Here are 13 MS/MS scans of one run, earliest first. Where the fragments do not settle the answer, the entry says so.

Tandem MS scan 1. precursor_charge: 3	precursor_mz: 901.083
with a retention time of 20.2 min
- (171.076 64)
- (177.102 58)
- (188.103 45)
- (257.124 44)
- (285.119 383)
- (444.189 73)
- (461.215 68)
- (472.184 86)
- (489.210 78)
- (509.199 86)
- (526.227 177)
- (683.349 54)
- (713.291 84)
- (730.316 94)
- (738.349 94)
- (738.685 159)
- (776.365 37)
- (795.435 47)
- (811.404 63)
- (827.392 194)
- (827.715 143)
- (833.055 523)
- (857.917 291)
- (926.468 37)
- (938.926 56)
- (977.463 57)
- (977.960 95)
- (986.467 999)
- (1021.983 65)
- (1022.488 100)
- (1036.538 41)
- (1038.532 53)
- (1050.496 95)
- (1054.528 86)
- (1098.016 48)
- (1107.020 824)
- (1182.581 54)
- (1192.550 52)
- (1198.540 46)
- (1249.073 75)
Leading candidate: GFP(ox)GNP(ox)GAP(ox)GSP(ox)GPAGHQGAVGSP(ox)GP(ox)AGPR
Estimated confidence: 0.15
Could also be: GFP(ox)GNP(ox)GAP(ox)GSP(ox)GPAGHQGAVGSP(ox)GPAGP(ox)R [0.15]; none of these [0.70]
Precursor neutral mass: 2700.227 Da
Identified fragments for the first candidate:
- (171.076 64) internal P(ox)G
- (177.102 58) a2
- (188.103 45) ?
- (257.124 44) internal QGA
- (285.119 383) internal P(ox)GN
- (444.189 73) ?
- (461.215 68) a5
- (472.184 86) b5-17
- (489.210 78) b5
- (509.199 86) ?
- (526.227 177) internal P(ox)GNP(ox)GA
- (683.349 54) y7
- (713.291 84) b8-17
- (730.316 94) b8
- (738.349 94) ?
- (738.685 159) ?
- (776.365 37) ?
- (795.435 47) ?
- (811.404 63) ?
- (827.392 194) y9
- (827.715 143) ?
- (833.055 523) y28^3
- (857.917 291) y19^2
- (926.468 37) y10
- (938.926 56) ?
- (977.463 57) y22-18^2
- (977.960 95) y22-17^2
- (986.467 999) y22^2
- (1021.983 65) y23^2
- (1022.488 100) y23^2 13C
- (1036.538 41) ?
- (1038.532 53) ?
- (1050.496 95) y24^2
- (1054.528 86) y12
- (1098.016 48) y25-18^2
- (1107.020 824) y25^2
- (1182.581 54) y13
- (1192.550 52) y27^2
- (1198.540 46) ?
- (1249.073 75) y28^2

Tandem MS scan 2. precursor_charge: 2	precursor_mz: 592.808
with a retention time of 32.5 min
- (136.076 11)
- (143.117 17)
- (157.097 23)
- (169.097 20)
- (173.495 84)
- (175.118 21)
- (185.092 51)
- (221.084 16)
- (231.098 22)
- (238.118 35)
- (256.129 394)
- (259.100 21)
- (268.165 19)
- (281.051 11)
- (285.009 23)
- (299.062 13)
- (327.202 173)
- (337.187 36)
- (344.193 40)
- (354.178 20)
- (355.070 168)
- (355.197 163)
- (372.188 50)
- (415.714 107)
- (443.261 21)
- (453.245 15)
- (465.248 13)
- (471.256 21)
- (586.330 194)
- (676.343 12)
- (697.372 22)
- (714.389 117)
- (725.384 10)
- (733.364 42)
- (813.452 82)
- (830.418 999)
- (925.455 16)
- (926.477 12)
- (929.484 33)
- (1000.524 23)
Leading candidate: SPAVPGGAM(ox)P(ox)IR
Estimated confidence: 0.70
Could also be: none of these [0.30]
Precursor neutral mass: 1183.601 Da
Identified fragments:
- (136.076 11) ?
- (143.117 17) ?
- (157.097 23) a2
- (169.097 20) internal PA
- (173.495 84) ?
- (175.118 21) y1
- (185.092 51) b2
- (221.084 16) ?
- (231.098 22) ?
- (238.118 35) b3-18
- (256.129 394) b3
- (259.100 21) ?
- (268.165 19) internal PAV
- (281.051 11) ?
- (285.009 23) ?
- (299.062 13) ?
- (327.202 173) a4
- (337.187 36) b4-18
- (344.193 40) ?
- (354.178 20) ?
- (355.070 168) ?
- (355.197 163) b4
- (372.188 50) ?
- (415.714 107) y8^2
- (443.261 21) ?
- (453.245 15) ?
- (465.248 13) y9^2
- (471.256 21) ?
- (586.330 194) ?
- (676.343 12) y6
- (697.372 22) ?
- (714.389 117) ?
- (725.384 10) ?
- (733.364 42) y7
- (813.452 82) ?
- (830.418 999) y8
- (925.455 16) ?
- (926.477 12) ?
- (929.484 33) y9
- (1000.524 23) y10

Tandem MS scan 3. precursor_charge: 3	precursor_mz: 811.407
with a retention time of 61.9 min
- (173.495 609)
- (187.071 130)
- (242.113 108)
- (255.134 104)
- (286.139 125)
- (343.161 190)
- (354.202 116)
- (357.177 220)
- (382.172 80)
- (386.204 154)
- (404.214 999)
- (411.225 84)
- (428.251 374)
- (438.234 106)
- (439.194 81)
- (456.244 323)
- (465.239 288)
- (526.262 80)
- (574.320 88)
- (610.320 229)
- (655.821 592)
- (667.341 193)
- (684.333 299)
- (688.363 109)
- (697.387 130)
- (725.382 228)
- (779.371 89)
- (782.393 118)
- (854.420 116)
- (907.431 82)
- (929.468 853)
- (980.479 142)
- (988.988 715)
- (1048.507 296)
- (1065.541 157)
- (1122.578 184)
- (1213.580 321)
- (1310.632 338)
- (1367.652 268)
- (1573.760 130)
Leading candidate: unknown
Precursor neutral mass: 2431.199 Da

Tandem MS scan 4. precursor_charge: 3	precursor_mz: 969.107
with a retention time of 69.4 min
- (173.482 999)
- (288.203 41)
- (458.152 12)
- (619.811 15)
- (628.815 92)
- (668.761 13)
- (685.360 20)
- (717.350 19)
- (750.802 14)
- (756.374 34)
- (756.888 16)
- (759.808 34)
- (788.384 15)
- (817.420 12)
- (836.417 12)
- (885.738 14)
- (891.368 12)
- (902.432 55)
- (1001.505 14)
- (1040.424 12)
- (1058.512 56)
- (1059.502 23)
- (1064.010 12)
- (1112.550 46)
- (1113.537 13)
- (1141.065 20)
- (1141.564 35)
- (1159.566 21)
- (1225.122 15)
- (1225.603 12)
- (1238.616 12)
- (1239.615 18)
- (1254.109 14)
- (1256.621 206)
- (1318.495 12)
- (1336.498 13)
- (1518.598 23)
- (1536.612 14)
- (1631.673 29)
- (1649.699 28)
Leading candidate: none found
Precursor neutral mass: 2904.299 Da

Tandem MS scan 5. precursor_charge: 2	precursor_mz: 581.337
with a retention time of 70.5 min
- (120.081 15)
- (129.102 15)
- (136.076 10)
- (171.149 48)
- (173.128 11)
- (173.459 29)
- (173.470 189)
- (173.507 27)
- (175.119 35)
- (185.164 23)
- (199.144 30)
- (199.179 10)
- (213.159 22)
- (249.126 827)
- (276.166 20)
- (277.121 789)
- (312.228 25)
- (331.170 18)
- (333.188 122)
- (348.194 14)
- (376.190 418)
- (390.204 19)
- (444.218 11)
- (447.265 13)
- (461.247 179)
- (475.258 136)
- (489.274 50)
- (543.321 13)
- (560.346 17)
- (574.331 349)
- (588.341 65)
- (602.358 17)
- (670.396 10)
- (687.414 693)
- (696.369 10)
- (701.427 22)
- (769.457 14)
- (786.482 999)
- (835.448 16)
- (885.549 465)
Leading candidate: M(diox)LVVLLQGTR
Estimated confidence: 0.85
Could also be: none of these [0.15]
Calculated mass: 1160.6587 Da
Bond coverage: 8 of 9
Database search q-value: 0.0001
Precursor neutral mass: 1160.659 Da
Identified fragments:
- (120.081 15) ?
- (129.102 15) ?
- (136.076 10) ?
- (171.149 48) internal VV-28
- (173.128 11) ?
- (173.459 29) ?
- (173.470 189) ?
- (173.507 27) ?
- (175.119 35) y1
- (185.164 23) internal LV-28
- (199.144 30) internal VV
- (199.179 10) ?
- (213.159 22) internal LV
- (249.126 827) a2
- (276.166 20) y2
- (277.121 789) b2
- (312.228 25) internal LVV
- (331.170 18) ?
- (333.188 122) y3
- (348.194 14) a3
- (376.190 418) b3
- (390.204 19) ?
- (444.218 11) y4-17
- (447.265 13) a4
- (461.247 179) y4
- (475.258 136) b4
- (489.274 50) ?
- (543.321 13) ?
- (560.346 17) a5
- (574.331 349) y5
- (588.341 65) b5
- (602.358 17) ?
- (670.396 10) ?
- (687.414 693) y6
- (696.369 10) ?
- (701.427 22) b6
- (769.457 14) y7-17
- (786.482 999) y7
- (835.448 16) ?
- (885.549 465) y8

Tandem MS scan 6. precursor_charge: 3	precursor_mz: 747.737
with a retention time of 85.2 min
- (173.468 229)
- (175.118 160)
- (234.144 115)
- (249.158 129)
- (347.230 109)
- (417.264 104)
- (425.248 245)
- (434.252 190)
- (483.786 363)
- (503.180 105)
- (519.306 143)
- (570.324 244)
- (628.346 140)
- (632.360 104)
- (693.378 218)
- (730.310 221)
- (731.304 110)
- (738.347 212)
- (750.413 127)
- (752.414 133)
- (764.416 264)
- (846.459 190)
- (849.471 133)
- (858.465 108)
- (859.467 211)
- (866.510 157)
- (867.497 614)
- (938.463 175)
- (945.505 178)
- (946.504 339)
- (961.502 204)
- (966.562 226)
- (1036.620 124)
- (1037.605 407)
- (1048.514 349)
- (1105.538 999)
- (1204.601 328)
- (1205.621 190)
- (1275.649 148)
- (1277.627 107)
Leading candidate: KQN(deam)VVPTVVAVGSDVDADVLSK
Estimated confidence: 0.80
Could also be: KQ(deam)NVVPTVVAVGSDVDADVLSK [0.20]
Precursor neutral mass: 2240.189 Da
Identified fragments for the first candidate:
- (173.468 229) ?
- (175.118 160) ?
- (234.144 115) y2
- (249.158 129) ?
- (347.230 109) y3
- (417.264 104) ?
- (425.248 245) b8-18^2
- (434.252 190) b8^2
- (483.786 363) b9^2
- (503.180 105) ?
- (519.306 143) b10^2
- (570.324 244) b5
- (628.346 140) ?
- (632.360 104) y6
- (693.378 218) ?
- (730.310 221) ?
- (731.304 110) ?
- (738.347 212) ?
- (750.413 127) b7-18
- (752.414 133) ?
- (764.416 264) ?
- (846.459 190) y8
- (849.471 133) b8-18
- (858.465 108) ?
- (859.467 211) ?
- (866.510 157) ?
- (867.497 614) b8
- (938.463 175) ?
- (945.505 178) ?
- (946.504 339) ?
- (961.502 204) y9
- (966.562 226) b9
- (1036.620 124) ?
- (1037.605 407) b10
- (1048.514 349) y10
- (1105.538 999) y11
- (1204.601 328) y12
- (1205.621 190) ?
- (1275.649 148) y13
- (1277.627 107) ?

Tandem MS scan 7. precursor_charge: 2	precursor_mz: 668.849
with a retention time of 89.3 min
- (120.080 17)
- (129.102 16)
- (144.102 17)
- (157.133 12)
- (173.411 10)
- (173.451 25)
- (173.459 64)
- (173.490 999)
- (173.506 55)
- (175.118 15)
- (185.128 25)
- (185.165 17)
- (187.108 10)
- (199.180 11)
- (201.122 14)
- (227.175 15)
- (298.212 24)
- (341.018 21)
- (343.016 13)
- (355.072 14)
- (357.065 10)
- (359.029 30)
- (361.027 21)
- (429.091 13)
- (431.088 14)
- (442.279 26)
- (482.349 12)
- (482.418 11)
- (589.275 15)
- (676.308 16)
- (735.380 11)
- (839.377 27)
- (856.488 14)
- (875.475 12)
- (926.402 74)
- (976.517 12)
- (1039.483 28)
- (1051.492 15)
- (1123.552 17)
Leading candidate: IALLSYSPW(ox)DR
Estimated confidence: 0.20
Could also be: IALLSYSP(ox)WDR [0.15]; none of these [0.65]
Precursor neutral mass: 1335.683 Da
Identified fragments for the first candidate:
- (120.080 17) ?
- (129.102 16) ?
- (144.102 17) ?
- (157.133 12) a2
- (173.411 10) ?
- (173.451 25) ?
- (173.459 64) ?
- (173.490 999) ?
- (173.506 55) ?
- (175.118 15) y1
- (185.128 25) b2
- (185.165 17) ?
- (187.108 10) ?
- (199.180 11) ?
- (201.122 14) ?
- (227.175 15) ?
- (298.212 24) b3
- (341.018 21) ?
- (343.016 13) ?
- (355.072 14) ?
- (357.065 10) ?
- (359.029 30) ?
- (361.027 21) ?
- (429.091 13) ?
- (431.088 14) ?
- (442.279 26) ?
- (482.349 12) ?
- (482.418 11) ?
- (589.275 15) y4
- (676.308 16) y5
- (735.380 11) ?
- (839.377 27) y6
- (856.488 14) ?
- (875.475 12) ?
- (926.402 74) y7
- (976.517 12) ?
- (1039.483 28) y8
- (1051.492 15) ?
- (1123.552 17) ?

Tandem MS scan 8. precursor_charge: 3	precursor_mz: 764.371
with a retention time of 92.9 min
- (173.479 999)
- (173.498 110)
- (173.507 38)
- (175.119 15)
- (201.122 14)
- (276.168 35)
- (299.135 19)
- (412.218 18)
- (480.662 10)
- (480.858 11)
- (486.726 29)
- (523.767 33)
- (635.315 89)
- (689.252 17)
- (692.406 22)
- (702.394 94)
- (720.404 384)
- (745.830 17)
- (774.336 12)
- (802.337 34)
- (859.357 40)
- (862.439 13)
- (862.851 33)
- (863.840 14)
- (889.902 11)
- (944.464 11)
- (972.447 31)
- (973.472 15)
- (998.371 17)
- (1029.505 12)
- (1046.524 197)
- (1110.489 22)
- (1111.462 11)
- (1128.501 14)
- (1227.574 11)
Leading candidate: VVHC(triox)SDLGLSSVPSNIPFDTR
Estimated confidence: 0.35
Could also be: none of these [0.65]
Precursor neutral mass: 2290.091 Da
Identified fragments:
- (173.479 999) ?
- (173.498 110) ?
- (173.507 38) ?
- (175.119 15) y1
- (201.122 14) ?
- (276.168 35) y2
- (299.135 19) internal PSN
- (412.218 18) internal PSNI
- (480.662 10) ?
- (480.858 11) ?
- (486.726 29) b9^2
- (523.767 33) y9^2
- (635.315 89) y5
- (689.252 17) b6
- (692.406 22) ?
- (702.394 94) ?
- (720.404 384) ?
- (745.830 17) ?
- (774.336 12) ?
- (802.337 34) b7
- (859.357 40) b8
- (862.439 13) y7
- (862.851 33) ?
- (863.840 14) ?
- (889.902 11) ?
- (944.464 11) ?
- (972.447 31) b9
- (973.472 15) ?
- (998.371 17) ?
- (1029.505 12) y9-17
- (1046.524 197) y9
- (1110.489 22) ?
- (1111.462 11) ?
- (1128.501 14) b11-18
- (1227.574 11) b12-18

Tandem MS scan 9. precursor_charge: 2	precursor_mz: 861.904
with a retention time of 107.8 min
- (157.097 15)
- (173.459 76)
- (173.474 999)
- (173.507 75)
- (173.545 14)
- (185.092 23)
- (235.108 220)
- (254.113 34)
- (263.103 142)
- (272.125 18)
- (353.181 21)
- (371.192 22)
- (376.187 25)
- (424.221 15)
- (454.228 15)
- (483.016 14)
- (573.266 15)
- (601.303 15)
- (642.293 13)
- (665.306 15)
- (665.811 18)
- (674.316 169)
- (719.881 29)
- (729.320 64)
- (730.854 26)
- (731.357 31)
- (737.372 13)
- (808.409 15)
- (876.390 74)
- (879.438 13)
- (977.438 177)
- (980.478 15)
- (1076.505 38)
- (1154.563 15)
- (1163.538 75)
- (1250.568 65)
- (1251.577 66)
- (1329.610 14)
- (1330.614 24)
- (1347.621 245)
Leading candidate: DFLPSSVTFSW(diox)NYK
Estimated confidence: 0.90
Calculated mass: 1721.7937 Da
Bond coverage: 10 of 13
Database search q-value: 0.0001
Precursor neutral mass: 1721.793 Da
Identified fragments:
- (157.097 15) internal PS-28
- (173.459 76) ?
- (173.474 999) ?
- (173.507 75) ?
- (173.545 14) ?
- (185.092 23) internal PS
- (235.108 220) a2
- (254.113 34) internal PSS-18
- (263.103 142) b2
- (272.125 18) internal PSS
- (353.181 21) ?
- (371.192 22) internal PSSV
- (376.187 25) b3
- (424.221 15) y3
- (454.228 15) ?
- (483.016 14) ?
- (573.266 15) y9-18^2
- (601.303 15) ?
- (642.293 13) y4
- (665.306 15) y11-18^2
- (665.811 18) y11-18^2 13C
- (674.316 169) y11^2
- (719.881 29) ?
- (729.320 64) y5
- (730.854 26) y12^2
- (731.357 31) y12^2 13C
- (737.372 13) ?
- (808.409 15) ?
- (876.390 74) y6
- (879.438 13) ?
- (977.438 177) y7
- (980.478 15) ?
- (1076.505 38) y8
- (1154.563 15) ?
- (1163.538 75) y9
- (1250.568 65) y10
- (1251.577 66) y10 13C
- (1329.610 14) y11-18
- (1330.614 24) ?
- (1347.621 245) y11

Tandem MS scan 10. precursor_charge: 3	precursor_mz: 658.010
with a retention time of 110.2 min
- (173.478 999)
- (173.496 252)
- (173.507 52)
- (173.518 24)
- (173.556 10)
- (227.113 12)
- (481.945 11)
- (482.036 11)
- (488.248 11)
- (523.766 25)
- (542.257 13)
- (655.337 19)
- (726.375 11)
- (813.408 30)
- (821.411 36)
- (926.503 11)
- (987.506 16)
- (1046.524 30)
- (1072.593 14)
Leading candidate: AVGHLDDLPGALSALSDLHA
Estimated confidence: 0.90
Calculated mass: 1971.0062 Da
Bond coverage: 8 of 19
Precursor neutral mass: 1971.008 Da
Identified fragments:
- (173.478 999) ?
- (173.496 252) ?
- (173.507 52) ?
- (173.518 24) ?
- (173.556 10) ?
- (227.113 12) y2
- (481.945 11) ?
- (482.036 11) ?
- (488.248 11) b10^2
- (523.766 25) b11^2
- (542.257 13) y5
- (655.337 19) y6
- (726.375 11) y7
- (813.408 30) y8
- (821.411 36) b8
- (926.503 11) y9
- (987.506 16) ?
- (1046.524 30) b11
- (1072.593 14) ?

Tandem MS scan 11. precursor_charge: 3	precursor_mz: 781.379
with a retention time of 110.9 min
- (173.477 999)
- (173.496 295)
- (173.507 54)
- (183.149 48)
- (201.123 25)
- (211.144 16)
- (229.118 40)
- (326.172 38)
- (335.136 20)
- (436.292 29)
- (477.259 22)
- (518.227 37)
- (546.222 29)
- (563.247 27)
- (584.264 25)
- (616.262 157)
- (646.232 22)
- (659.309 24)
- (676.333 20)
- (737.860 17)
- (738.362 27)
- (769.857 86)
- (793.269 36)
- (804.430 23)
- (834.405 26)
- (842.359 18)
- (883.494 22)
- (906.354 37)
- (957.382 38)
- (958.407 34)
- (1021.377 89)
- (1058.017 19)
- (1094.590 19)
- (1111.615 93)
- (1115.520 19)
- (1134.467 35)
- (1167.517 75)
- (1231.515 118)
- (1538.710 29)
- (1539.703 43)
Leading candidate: LDGNYLKPPIPLDLM(ox)M(diox)C(cm)FR
Estimated confidence: 0.85
Could also be: none of these [0.15]
Calculated mass: 2341.1156 Da
Bond coverage: 10 of 18
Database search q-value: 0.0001
Protein match: Proline and arginine rich end leucine rich repeat protein (PRELP, A0A8D0N186)
Precursor neutral mass: 2341.115 Da
Identified fragments:
- (173.477 999) ?
- (173.496 295) ?
- (173.507 54) ?
- (183.149 48) ?
- (201.123 25) a2
- (211.144 16) ?
- (229.118 40) b2
- (326.172 38) internal PLD
- (335.136 20) internal GNY
- (436.292 29) internal LKPP
- (477.259 22) ?
- (518.227 37) ?
- (546.222 29) b5-17
- (563.247 27) b5
- (584.264 25) y9-64^2
- (616.262 157) y9^2
- (646.232 22) y4
- (659.309 24) b6-17
- (676.333 20) b6
- (737.860 17) y12-64^2
- (738.362 27) y12-64^2 13C
- (769.857 86) y12^2
- (793.269 36) y5
- (804.430 23) b7
- (834.405 26) ?
- (842.359 18) y6-64
- (883.494 22) ?
- (906.354 37) y6
- (957.382 38) y7-64
- (958.407 34) ?
- (1021.377 89) y7
- (1058.017 19) ?
- (1094.590 19) b10-17
- (1111.615 93) b10
- (1115.520 19) ?
- (1134.467 35) y8
- (1167.517 75) y9-64
- (1231.515 118) y9
- (1538.710 29) y12
- (1539.703 43) y12 13C

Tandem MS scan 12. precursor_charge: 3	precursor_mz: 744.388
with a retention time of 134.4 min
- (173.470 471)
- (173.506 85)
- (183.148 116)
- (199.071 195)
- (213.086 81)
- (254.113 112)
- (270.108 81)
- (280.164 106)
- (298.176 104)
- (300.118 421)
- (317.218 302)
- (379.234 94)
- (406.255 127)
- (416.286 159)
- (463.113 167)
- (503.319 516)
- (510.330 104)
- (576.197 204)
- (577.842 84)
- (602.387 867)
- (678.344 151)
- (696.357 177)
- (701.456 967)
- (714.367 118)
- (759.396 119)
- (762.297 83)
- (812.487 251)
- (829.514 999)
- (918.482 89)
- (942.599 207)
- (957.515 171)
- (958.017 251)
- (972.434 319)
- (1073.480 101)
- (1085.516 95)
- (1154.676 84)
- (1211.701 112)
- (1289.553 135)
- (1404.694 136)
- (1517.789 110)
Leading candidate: no confident match
Precursor neutral mass: 2230.142 Da

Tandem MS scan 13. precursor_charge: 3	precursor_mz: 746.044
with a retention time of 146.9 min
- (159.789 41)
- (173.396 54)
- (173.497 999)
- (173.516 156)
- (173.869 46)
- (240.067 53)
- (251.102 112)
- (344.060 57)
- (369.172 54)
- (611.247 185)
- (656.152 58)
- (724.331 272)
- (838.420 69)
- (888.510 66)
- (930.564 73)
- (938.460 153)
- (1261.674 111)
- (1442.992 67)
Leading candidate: DYTNLPEAAPLLTILDM(diox)SAR
Estimated confidence: 0.35
Could also be: none of these [0.65]
Precursor neutral mass: 2235.110 Da
Identified fragments:
- (159.789 41) ?
- (173.396 54) ?
- (173.497 999) ?
- (173.516 156) ?
- (173.869 46) ?
- (240.067 53) ?
- (251.102 112) a2
- (344.060 57) ?
- (369.172 54) ?
- (611.247 185) y5
- (656.152 58) ?
- (724.331 272) y6
- (838.420 69) ?
- (888.510 66) ?
- (930.564 73) ?
- (938.460 153) y8
- (1261.674 111) y11
- (1442.992 67) ?

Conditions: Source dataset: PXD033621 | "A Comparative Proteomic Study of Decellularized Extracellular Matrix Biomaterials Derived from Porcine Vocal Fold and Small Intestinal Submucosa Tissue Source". Sample species: Sus scrofa. The study compares the proteomes of decellularized extracellular matrix (dECM) biomaterials from two porcine tissue sources. Native vocal fold tissue, vocal fold dECM, and a commercial small intestinal submucosa dECM were each analysed in six runs. Conditions of this sample: material: small intestinal submucosa; treatment: decellularized (commercial). Digestion enzyme: trypsin. Spectra from Orbitrap Fusion.